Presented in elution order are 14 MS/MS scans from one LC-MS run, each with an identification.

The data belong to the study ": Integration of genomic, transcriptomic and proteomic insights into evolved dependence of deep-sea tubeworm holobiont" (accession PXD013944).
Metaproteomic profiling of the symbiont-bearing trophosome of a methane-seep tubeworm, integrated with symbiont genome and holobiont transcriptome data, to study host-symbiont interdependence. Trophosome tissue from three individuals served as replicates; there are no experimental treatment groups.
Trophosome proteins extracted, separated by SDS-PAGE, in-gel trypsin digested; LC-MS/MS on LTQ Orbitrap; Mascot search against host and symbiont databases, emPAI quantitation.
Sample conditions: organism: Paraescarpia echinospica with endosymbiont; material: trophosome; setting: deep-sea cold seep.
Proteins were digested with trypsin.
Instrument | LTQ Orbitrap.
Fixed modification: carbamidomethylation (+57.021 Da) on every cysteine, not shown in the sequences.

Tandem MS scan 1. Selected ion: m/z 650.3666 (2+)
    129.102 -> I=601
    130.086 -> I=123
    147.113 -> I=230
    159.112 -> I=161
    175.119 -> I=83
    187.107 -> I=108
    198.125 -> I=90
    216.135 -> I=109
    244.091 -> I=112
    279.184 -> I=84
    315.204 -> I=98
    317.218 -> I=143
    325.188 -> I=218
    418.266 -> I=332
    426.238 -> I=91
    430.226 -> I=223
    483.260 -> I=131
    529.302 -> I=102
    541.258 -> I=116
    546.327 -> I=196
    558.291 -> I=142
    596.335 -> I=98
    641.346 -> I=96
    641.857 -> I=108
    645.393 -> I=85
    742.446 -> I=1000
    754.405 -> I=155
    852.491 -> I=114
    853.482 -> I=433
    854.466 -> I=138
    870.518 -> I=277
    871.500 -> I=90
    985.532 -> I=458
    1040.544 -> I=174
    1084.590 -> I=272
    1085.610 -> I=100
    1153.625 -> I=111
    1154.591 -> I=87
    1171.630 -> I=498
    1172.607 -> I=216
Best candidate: KSVDQPVQTGIK, probability 0.99
Molecular formula: C56H98N16O19
Assigned peaks: 147.113 [y1] | 317.218 [y3] | 418.266 [y4] | 546.327 [y5] | 645.393 [y6] | 742.446 [y7] | 870.518 [y8] | 985.532 [y9] | 1084.590 [y10] | 1171.630 [y11] | 216.135 [b2] | 315.204 [b3] | 430.226 [b4] | 558.291 [b5] | 754.405 [b7] | 1040.544 [b10] | 1153.625 [b11] | 129.102 [y1-H2O] | 130.086 [y1-NH3] | 529.302 [y5-NH3] | 852.491 [y8-H2O] | 853.482 [y8-NH3] | 1154.591 [y11-NH3] | 198.125 [b2-H2O] | 541.258 [b5-NH3] | 483.260 [b9-H2O^2] | 641.857 [p-NH3^2] | 159.112 [internal-SV-CO] | 187.107 [internal-SV] | 244.091 [internal-DQ] | 325.188 [internal-QPV] | 426.238 [internal-PVQT]

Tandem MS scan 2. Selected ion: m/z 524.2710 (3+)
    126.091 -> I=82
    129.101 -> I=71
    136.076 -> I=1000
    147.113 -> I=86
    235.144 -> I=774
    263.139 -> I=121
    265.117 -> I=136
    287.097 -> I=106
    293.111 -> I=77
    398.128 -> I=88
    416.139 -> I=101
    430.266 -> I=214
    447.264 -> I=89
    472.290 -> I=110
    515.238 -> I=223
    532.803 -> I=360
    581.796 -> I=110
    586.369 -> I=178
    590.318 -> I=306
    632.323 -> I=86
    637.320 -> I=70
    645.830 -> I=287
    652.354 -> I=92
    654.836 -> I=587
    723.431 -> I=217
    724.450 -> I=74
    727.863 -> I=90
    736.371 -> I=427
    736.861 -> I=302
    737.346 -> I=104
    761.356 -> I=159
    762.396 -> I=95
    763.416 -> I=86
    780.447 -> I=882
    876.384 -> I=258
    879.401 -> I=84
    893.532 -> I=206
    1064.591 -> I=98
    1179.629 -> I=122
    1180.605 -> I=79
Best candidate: VYEDGNIGHRPSVK, probability 0.99
Molecular formula: C68H107N21O22
Assigned peaks: 147.113 [y1] | 430.266 [y4] | 586.369 [y5] | 723.431 [y6] | 780.447 [y7] | 893.532 [y8] | 447.264 [y8^2] | 1064.591 [y10] | 532.803 [y10^2] | 1179.629 [y11] | 590.318 [y11^2] | 654.836 [y12^2] | 736.371 [y13^2] | 263.139 [b2] | 129.101 [y1-H2O] | 763.416 [y7-NH3] | 581.796 [y11-NH3^2] | 645.830 [y12-H2O^2] | 727.863 [y13-NH3^2] | 235.144 [a2] | 265.117 [internal-YE-CO] | 287.097 [internal-DGN] | 293.111 [internal-YE] | 416.139 [internal-EDGN] | 136.076 [imm(Y)]

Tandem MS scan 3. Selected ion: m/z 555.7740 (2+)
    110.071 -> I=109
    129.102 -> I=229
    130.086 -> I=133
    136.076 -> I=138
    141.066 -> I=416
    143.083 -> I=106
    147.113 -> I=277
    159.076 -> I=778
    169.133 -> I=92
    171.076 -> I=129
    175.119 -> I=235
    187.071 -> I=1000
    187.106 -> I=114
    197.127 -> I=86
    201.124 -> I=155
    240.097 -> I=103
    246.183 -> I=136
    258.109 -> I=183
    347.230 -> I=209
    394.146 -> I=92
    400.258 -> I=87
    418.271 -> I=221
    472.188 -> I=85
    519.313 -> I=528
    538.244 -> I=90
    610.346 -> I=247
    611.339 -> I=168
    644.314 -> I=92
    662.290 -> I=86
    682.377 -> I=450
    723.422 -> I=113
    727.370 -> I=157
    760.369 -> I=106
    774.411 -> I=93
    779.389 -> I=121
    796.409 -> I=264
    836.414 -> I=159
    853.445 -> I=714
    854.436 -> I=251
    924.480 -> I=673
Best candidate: GEAGNYTATVK, probability 0.99
Molecular formula: C47H75N13O18
Assigned peaks: 147.113 [y1] | 246.183 [y2] | 347.230 [y3] | 418.271 [y4] | 519.313 [y5] | 682.377 [y6] | 796.409 [y7] | 853.445 [y8] | 924.480 [y9] | 187.071 [b2] | 258.109 [b3] | 129.102 [y1-H2O] | 130.086 [y1-NH3] | 400.258 [y4-H2O] | 779.389 [y7-NH3] | 836.414 [y8-NH3] | 240.097 [b3-H2O] | 159.076 [a2] | 201.124 [internal-TV] | 136.076 [imm(Y)]

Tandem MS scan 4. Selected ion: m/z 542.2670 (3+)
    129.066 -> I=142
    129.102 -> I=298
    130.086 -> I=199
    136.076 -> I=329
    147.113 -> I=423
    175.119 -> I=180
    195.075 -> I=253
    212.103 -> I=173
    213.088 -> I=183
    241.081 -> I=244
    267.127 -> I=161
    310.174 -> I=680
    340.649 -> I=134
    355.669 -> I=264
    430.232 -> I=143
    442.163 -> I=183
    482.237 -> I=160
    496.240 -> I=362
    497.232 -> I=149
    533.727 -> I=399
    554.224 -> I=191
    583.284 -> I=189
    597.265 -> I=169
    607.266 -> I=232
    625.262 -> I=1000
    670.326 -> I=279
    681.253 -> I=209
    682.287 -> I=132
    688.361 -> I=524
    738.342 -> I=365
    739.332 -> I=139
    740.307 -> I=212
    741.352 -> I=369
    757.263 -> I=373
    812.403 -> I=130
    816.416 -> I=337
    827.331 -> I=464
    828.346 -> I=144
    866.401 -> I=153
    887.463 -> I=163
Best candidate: ACGHAGAIAGAGDNALAK, probability 0.90
Molecular formula: C66H109N23O23S
Assigned peaks: 147.113 [y1] | 688.361 [y7] | 816.416 [y9] | 887.463 [y10] | 554.224 [b6] | 625.262 [b7] | 738.342 [b8] | 866.401 [b10] | 129.102 [y1-H2O] | 130.086 [y1-NH3] | 597.265 [a7]

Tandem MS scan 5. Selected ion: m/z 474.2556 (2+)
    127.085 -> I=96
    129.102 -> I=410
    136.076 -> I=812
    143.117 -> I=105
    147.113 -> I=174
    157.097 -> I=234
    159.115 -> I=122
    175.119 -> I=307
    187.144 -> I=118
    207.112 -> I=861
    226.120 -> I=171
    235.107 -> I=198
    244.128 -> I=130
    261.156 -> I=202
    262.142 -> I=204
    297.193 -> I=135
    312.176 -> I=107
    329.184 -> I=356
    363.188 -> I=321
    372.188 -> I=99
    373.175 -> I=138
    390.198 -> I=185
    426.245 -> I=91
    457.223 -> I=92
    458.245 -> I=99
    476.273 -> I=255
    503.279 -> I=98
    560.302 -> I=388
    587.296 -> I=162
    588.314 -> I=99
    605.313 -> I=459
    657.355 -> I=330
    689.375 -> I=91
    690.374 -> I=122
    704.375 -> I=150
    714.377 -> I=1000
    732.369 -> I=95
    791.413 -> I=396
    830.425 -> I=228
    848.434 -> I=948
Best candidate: VGSVELTDK, probability 0.99
Molecular formula: C40H70N10O16
Assigned peaks: 147.113 [y1] | 262.142 [y2] | 363.188 [y3] | 476.273 [y4] | 605.313 [y5] | 704.375 [y6] | 791.413 [y7] | 848.434 [y8] | 157.097 [b2] | 244.128 [b3] | 587.296 [y5-H2O] | 830.425 [y8-H2O] | 226.120 [b3-H2O] | 129.102 [a2]

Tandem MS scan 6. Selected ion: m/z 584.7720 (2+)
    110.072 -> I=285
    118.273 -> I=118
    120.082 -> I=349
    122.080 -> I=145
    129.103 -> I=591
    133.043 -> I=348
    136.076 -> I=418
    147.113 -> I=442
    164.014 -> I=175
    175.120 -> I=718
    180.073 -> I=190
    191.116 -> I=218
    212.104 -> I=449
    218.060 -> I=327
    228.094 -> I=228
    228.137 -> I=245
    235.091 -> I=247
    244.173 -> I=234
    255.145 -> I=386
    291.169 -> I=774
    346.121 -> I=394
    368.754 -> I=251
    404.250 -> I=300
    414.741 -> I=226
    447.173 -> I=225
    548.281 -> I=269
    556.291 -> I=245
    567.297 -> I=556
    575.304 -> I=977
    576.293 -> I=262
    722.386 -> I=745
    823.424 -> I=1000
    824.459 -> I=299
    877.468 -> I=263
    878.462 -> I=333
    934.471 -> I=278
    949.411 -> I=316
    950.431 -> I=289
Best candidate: CGQTFGNISGK, probability 0.99
Molecular formula: C48H77N15O17S
Assigned peaks: 147.113 [y1] | 291.169 [y3] | 404.250 [y4] | 575.304 [y6] | 722.386 [y7] | 823.424 [y8] | 218.060 [b2] | 346.121 [b3] | 447.173 [b4] | 129.103 [y1-H2O] | 934.471 [y9-NH3] | 133.043 [a1] | 120.082 [imm(F)]

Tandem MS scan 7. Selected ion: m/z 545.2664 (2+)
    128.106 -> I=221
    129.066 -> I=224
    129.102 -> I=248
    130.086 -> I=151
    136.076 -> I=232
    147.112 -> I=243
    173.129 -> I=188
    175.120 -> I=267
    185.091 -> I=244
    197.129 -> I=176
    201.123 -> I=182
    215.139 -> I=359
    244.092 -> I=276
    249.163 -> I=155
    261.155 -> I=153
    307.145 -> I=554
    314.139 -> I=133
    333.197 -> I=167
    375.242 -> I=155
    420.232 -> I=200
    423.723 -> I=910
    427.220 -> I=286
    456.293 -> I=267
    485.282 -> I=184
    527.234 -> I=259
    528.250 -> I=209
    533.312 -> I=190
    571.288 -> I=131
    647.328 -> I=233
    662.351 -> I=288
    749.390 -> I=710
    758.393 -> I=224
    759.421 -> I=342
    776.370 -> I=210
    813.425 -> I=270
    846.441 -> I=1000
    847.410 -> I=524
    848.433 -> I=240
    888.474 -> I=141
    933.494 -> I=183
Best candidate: AGDPSELICK, probability 0.99
Molecular formula: C45H76N12O17S
Assigned peaks: 147.112 [y1] | 307.145 [y2] | 420.232 [y3] | 533.312 [y4] | 662.351 [y5] | 749.390 [y6] | 846.441 [y7] | 423.723 [y7^2] | 129.066 [b2] | 244.092 [b3] | 129.102 [y1-H2O] | 130.086 [y1-NH3] | 185.091 [internal-PS] | 427.220 [internal-PSEL]

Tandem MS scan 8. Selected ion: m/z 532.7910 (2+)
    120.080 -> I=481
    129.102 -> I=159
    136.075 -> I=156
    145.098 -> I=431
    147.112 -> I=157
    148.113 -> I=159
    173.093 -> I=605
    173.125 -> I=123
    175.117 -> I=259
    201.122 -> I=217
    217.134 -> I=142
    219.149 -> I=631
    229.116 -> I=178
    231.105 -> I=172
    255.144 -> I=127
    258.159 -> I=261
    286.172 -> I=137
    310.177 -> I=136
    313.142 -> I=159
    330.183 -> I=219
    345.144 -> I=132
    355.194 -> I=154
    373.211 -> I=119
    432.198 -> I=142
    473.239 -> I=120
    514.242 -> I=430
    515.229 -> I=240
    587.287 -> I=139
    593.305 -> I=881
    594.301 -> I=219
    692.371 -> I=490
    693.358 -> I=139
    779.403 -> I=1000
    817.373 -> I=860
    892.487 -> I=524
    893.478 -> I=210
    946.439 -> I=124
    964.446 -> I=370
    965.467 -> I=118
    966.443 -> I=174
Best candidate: TALSVGYTPR, probability 0.99
Molecular formula: C47H77N13O15
Assigned peaks: 175.117 [y1] | 593.305 [y5] | 779.403 [y7] | 892.487 [y8] | 173.093 [b2] | 286.172 [b3] | 373.211 [b4] | 692.371 [b7] | 255.144 [y2-NH3] | 355.194 [b4-H2O] | 145.098 [a2] | 201.122 [internal-LS] | 136.075 [imm(Y)]

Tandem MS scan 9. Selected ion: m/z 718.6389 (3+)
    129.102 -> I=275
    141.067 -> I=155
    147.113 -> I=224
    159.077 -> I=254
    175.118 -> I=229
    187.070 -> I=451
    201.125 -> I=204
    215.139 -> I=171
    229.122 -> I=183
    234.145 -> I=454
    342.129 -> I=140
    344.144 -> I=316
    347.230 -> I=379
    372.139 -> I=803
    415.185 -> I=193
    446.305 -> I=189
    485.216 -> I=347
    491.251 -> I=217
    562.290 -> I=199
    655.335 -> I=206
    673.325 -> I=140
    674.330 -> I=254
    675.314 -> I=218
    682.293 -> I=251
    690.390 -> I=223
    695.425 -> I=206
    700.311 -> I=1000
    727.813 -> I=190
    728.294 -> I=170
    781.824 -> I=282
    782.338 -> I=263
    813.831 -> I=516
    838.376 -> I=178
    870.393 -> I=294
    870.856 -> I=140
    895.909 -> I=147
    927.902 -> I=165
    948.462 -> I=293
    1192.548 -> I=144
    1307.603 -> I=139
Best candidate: GELDLGDM[+15.9949]DDEEEKASQEK, probability 0.99
Molecular formula: C85H136N22O41S
Assigned peaks: 147.113 [y1] | 491.251 [y4] | 562.290 [y5] | 690.390 [y6] | 948.462 [y8] | 1192.548 [y10] | 727.813 [y12^2] | 813.831 [y14^2] | 927.902 [y16^2] | 187.070 [b2] | 415.185 [b4] | 700.311 [b7] | 129.102 [y1-H2O] | 682.293 [b7-H2O] | 159.077 [a2]

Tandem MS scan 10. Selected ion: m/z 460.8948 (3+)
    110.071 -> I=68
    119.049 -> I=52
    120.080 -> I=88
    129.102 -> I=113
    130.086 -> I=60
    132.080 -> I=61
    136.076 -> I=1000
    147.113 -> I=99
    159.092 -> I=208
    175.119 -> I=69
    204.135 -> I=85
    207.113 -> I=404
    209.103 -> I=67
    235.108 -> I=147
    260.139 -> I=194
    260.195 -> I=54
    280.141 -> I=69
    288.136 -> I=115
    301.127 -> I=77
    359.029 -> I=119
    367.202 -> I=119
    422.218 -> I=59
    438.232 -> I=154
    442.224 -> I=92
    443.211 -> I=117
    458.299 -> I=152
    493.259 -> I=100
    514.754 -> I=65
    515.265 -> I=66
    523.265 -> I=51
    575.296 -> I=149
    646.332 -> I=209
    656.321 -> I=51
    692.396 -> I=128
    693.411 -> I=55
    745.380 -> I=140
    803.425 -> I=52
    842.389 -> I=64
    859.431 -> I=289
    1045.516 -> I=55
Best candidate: YATWNVAHAYGK, probability 0.99
Molecular formula: C65H89N17O17
Assigned peaks: 147.113 [y1] | 204.135 [y2] | 367.202 [y3] | 438.232 [y4] | 575.296 [y5] | 646.332 [y6] | 1045.516 [y9] | 523.265 [y9^2] | 235.108 [b2] | 129.102 [y1-H2O] | 130.086 [y1-NH3] | 514.754 [y9-NH3^2] | 207.113 [a2] | 209.103 [internal-AH] | 260.139 [internal-TW-CO] | 280.141 [internal-AHA] | 288.136 [internal-TW] | 422.218 [internal-NVAH] | 110.071 [imm(H)] | 136.076 [imm(Y)] | 159.092 [imm(W)]

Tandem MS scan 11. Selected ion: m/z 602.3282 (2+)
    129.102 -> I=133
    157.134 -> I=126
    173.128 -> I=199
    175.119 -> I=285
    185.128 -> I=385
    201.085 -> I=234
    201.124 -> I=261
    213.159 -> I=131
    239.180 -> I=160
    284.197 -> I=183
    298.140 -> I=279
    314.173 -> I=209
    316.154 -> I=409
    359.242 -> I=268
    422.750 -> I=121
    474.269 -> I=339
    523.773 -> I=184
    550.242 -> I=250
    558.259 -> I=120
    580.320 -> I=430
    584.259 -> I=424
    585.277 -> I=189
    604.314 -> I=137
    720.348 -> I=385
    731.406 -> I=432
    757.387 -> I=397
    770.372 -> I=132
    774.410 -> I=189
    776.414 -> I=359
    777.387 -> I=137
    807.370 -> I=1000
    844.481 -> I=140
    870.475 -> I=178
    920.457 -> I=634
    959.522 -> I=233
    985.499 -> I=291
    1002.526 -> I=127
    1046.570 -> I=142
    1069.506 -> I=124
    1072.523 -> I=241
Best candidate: LAVISGIGCTGR, probability 0.99
Molecular formula: C50H90N16O16S
Assigned peaks: 175.119 [y1] | 550.242 [y5] | 720.348 [y7] | 807.370 [y8] | 920.457 [y9] | 185.128 [b2] | 284.197 [b3] | 157.134 [a2]

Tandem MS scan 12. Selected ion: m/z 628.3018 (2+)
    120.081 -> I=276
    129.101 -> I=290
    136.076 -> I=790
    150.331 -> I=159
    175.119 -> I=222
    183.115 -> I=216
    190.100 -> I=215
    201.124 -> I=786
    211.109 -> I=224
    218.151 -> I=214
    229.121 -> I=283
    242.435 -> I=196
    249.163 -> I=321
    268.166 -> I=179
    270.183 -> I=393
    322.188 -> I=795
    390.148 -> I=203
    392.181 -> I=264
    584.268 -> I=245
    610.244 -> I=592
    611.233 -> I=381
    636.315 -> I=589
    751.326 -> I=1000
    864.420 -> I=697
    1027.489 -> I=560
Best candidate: EVYIDQADFR, probability 0.99
Molecular formula: C56H82N14O19
Assigned peaks: 175.119 [y1] | 322.188 [y2] | 636.315 [y5] | 751.326 [y6] | 864.420 [y7] | 1027.489 [y8] | 229.121 [b2] | 392.181 [b3] | 211.109 [b2-H2O] | 201.124 [a2] | 120.081 [imm(F)] | 136.076 [imm(Y)]

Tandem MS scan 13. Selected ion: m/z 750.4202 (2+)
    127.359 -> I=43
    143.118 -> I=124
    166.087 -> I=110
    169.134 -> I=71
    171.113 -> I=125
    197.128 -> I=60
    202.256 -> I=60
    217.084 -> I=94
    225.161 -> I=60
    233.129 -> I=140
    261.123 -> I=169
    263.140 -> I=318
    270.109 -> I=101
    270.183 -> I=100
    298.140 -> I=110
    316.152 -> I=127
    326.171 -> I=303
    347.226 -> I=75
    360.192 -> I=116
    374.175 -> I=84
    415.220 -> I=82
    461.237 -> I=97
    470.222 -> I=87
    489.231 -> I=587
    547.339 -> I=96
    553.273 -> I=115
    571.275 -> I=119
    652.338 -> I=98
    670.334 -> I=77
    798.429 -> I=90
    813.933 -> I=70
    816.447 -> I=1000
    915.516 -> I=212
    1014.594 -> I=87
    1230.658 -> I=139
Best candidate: GIVSEVVPGDSLTVK, probability 0.99
Molecular formula: C66H114N16O23
Assigned peaks: 347.226 [y3] | 547.339 [y5] | 816.447 [y8] | 915.516 [y9] | 1014.594 [y10] | 1230.658 [y12] | 171.113 [b2] | 270.183 [b3] | 798.429 [y8-H2O] | 143.118 [a2] | 270.109 [internal-PGD] | 298.140 [internal-VSE-H2O] | 316.152 [internal-VSE] | 415.220 [internal-VSEV] | 470.222 [internal-PGDSL] | 571.275 [internal-PGDSLT]

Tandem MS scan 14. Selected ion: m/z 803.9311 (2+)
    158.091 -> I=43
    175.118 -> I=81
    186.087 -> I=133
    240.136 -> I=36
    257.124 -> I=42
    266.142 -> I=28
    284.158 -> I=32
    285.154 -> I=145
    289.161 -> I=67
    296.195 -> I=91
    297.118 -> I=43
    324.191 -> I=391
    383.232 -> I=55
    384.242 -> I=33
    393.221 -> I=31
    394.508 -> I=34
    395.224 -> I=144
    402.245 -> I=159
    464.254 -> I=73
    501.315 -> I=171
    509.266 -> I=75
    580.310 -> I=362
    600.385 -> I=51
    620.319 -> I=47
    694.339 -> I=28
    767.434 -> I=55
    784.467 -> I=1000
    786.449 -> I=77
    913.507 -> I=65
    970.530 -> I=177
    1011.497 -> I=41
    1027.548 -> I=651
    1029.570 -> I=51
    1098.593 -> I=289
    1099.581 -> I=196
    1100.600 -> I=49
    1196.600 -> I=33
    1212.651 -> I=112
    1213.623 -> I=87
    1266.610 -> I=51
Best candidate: [-17.0265]-QIVANAGGEPSVVLNR, probability 0.99
Molecular formula: C69H115N21O23
Assigned peaks: 175.118 [y1] | 289.161 [y2] | 402.245 [y3] | 501.315 [y4] | 600.385 [y5] | 784.467 [y7] | 913.507 [y8] | 970.530 [y9] | 1027.548 [y10] | 1098.593 [y11] | 1212.651 [y12] | 324.191 [b3] | 395.224 [b4] | 509.266 [b5] | 580.310 [b6] | 694.339 [b8] | 158.091 [y1-NH3] | 767.434 [y7-NH3] | 296.195 [a3] | 186.087 [internal-AN] | 257.124 [internal-ANA] | 284.158 [internal-PSV] | 285.154 [internal-VAN]